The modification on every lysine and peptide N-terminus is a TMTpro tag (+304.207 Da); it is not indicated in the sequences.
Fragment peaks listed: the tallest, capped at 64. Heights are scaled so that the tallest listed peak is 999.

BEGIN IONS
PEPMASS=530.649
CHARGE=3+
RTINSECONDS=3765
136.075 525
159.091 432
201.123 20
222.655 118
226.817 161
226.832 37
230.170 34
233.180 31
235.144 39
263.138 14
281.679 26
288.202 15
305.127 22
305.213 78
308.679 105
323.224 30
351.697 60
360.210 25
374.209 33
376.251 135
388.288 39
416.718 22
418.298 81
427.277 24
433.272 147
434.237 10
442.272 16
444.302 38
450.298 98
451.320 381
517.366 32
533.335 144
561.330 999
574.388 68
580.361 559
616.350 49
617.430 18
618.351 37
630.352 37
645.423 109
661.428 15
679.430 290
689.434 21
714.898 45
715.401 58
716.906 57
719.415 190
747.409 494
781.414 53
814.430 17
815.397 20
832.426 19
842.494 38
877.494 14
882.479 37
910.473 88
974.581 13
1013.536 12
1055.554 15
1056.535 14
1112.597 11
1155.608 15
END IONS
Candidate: LVGALTDGDIRR, probable
Molecular formula: C62[13C]7H121N19[15N]2O21 | Bonds covered: 7 of 11 | Protein match: Mannose-1-phosphate guanyltransferase (Bd1685, Q6MME9) | Order taken from the database: T6-D7, G8-D9, I10-R12
Annotation: 444.302 (y3), 222.655 (y3^2), 616.350 (y5), 308.679 (y5^2), 832.426 (y7), 416.718 (y7^2), 418.298 (b1), 517.366 (b2), 574.388 (b3), 645.423 (b4), 974.581 (b7), 427.277 (y3-NH3), 815.397 (y7-NH3), 1055.554 (y10-H2O), 1056.535 (y10-NH3), 1155.608 (y11-NH3), 617.430 (a4), 305.213 (whole tag)
Likely co-fragmented peptide: AGQWYVEK, charge 3, m/z 530.30; its peaks: 433.272 (b2), 451.320 (y1), 561.330 (b3), 580.361 (y2), 679.430 (y3), 747.409 (b4), 842.494 (y4), 910.473 (b5)

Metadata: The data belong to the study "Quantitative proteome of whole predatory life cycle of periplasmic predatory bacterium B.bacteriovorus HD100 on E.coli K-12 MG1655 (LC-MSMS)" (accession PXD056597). Sampled organism(s): Bdellovibrio bacteriovorus HD100. The sample: strain: HD100 and K-12 MG1655; material: cell pellet; genotype: wild type; medium: Ca/HEPES buffer. The protein sample was treated with trypsin for digestion. Spectra were acquired on Orbitrap Fusion Lumos.